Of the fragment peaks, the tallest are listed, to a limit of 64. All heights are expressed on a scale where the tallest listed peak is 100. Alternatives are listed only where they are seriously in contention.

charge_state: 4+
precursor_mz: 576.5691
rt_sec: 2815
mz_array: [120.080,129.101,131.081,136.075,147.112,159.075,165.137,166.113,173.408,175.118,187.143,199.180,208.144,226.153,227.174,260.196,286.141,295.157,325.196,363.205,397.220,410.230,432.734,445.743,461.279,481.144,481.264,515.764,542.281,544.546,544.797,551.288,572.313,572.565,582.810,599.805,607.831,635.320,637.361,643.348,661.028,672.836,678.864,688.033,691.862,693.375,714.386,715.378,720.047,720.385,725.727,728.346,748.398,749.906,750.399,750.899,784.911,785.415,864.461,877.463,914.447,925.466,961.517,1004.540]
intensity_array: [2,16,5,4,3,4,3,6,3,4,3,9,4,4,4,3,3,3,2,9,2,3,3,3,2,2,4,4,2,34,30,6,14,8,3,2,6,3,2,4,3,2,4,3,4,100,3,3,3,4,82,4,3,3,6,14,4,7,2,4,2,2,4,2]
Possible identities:
* KPPARPSAAAAAIAVAAAEEERR - 0.99
Modifications: none
Chemical formula: C98H167N33O31
Mass error: -1.4 ppm
Intensity explained: 70%
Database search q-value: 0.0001
Species: Homo sapiens
What each peak is: 131.081: SA-28 internal | 159.075: SA internal | 166.113: y2^2+ | 175.118: y1 | 208.144: b2-18 | 226.153: b2 | 295.157: y4^2+ | 325.196: PAR internal | 515.764: y9^2+ | 542.281: y10-18^2+ | 544.546: y22^4+ | 544.797: y22^4+ isotope | 551.288: y10^2+ | 572.313: precursor-17^4+ | 572.565: precursor-17^4+ isotope | 607.831: y11^2+ | 637.361: b14^2+ | 643.348: y12^2+ | 661.028: y20^3+ | 678.864: y13^2+ | 693.375: y21^3+ | 714.386: y14^2+ | 725.727: y22^3+ | 749.906: y15^2+ | 785.415: y16^2+ | 877.463: y18^2+ | 914.447: y8-17

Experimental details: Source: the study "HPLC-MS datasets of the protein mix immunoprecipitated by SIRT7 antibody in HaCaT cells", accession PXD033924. Organism of origin: Homo sapiens. Experimental condition: strain: HaCaT; material: keratinocyte cell lysate; medium: DMEM with 10% fetal bovine serum. The enzyme used for digestion was trypsin. Instrument used: Orbitrap Fusion. Fragmentation used: HCD.